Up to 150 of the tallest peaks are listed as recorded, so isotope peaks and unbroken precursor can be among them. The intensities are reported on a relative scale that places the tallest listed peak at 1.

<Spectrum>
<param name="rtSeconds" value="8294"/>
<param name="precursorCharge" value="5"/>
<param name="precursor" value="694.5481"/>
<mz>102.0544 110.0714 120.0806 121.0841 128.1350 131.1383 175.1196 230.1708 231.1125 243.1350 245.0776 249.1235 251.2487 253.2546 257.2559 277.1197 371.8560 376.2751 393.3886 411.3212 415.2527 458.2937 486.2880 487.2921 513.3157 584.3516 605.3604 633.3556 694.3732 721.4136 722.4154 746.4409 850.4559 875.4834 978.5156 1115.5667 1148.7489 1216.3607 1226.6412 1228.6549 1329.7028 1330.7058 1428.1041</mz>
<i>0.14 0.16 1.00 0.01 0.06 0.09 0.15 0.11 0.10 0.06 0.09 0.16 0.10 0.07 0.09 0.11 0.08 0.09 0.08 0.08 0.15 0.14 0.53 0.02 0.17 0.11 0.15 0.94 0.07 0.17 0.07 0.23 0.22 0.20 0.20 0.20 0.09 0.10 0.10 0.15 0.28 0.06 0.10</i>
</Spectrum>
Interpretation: [TMT6plex]-GQAFLEFEDEQAANNFVTLHQEHAPQIR - 99%
Modifications: a TMT 6/10/11-plex tag on the N-terminus; Precursor mass error: -0.6 ppm; Explained intensity: 84%; Bond coverage: 14 of 27; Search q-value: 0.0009; Organism: Mytilus galloprovincialis; Order taken from the database: G1-Q2, F7-V17, P25-I27
Peak annotations:
imm(E) 102.0544
imm(H) 110.0714
imm(F) 120.0806
imm(F) isotope 121.0841
reporter 128.1350
reporter 131.1383
y1 175.1196
tag ion 230.1708
internal LE 243.1350
internal ED 245.0776
internal EF-CO 249.1235
internal EF 277.1197
b2 415.2527
a3 458.2937
b3 486.2880
b3 isotope 487.2921
y4 513.3157
y5 584.3516
a4 605.3604
b4 633.3556
y6 721.4136
y6 isotope 722.4154
b5 746.4409
y7 850.4559
b6 875.4834
y8 978.5156
y9 1115.5667
y10 1228.6549
y11 1329.7028
y11 isotope 1330.7058

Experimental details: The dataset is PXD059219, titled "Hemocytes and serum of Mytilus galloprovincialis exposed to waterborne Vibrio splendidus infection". The sample was prepared from Mytilus galloprovincialis. Sample conditions: run type: fraction series; material: hemocytes; tmt mix: 5 control and 5 Vibrio splendidus infected pools; fraction: high pH fraction 4. Cleavage enzyme: trypsin. What were the spectra measured on? LTQ Orbitrap Elite.